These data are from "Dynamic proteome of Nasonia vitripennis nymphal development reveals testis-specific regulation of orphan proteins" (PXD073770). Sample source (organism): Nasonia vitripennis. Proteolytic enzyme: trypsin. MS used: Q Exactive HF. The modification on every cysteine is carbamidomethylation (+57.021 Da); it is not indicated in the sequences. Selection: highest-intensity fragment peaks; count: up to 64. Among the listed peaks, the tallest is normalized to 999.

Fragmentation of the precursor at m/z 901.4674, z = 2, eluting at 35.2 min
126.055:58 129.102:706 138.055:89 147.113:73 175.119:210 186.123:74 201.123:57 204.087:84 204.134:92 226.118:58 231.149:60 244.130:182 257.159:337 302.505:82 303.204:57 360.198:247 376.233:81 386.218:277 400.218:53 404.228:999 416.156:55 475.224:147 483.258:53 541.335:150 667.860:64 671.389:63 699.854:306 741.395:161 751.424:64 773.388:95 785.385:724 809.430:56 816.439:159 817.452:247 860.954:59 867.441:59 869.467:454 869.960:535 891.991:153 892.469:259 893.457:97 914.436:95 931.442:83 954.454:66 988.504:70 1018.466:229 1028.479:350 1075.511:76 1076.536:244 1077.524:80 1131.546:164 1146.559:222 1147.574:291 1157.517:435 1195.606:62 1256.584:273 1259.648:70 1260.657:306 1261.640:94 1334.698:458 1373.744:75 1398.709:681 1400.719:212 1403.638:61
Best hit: AGKFPGLLSHQESM[+15.9949]VGK
Reliability: very high
Error: +0.6 ppm; Share of listed intensity explained: 46%; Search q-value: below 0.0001; Source protein: Large ribosomal subunit protein uL1 (100115429, A0A7M7GFF0); Position in protein: 131-147; Stretches of unproven order: A1-K3, P5-L7, H10-M14
Marked peaks: 129.102 y1-18, 147.113 y1, 186.123 y2-18, 204.134 y2, 257.159 b3, 303.204 y3, 376.233 a4, 386.218 b4-18, 404.228 b4, 667.860 y13-64^2+, 671.389 b7, 699.854 y13^2+, 741.395 y14-64^2+, 773.388 y14^2+, 869.467 precursor-64^2+, 892.469 precursor-18^2+, 931.442 y8, 1018.466 y9, 1131.546 y10, 1334.698 b13-18, 1398.709 y13
Probable co-eluting peptide: LSAGAM[+15.9949]VENEPNVDGQR (2+, m/z 901.92): 175.119 y1, 201.123 b2, 360.198 y3, 400.218 b5, 475.224 y4, 785.385 y7, 914.436 y8, 1028.479 y9, 1157.517 y10, 1256.584 y11